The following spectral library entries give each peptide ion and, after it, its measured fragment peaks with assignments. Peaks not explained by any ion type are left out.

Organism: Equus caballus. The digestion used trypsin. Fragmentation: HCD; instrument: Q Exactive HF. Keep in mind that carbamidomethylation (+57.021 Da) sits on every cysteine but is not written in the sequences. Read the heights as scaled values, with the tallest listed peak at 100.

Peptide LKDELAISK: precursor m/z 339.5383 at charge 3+
102.055 4 imm. E
129.102 73 y1-H2O
130.086 25 y1-NH3
147.113 38 y1
201.123 8 y4-NH3++
216.135 22 y2-H2O
234.145 100 y2
242.185 6 b2
347.229 28 y3
357.214 8 b3
358.162 8 int(DEL)
373.173 5 int(KDE)
418.266 27 y4
429.196 4 int(DELA)
458.261 8 a4
468.244 8 b4-H2O
486.256 15 b4
Estimated confidence: 0.99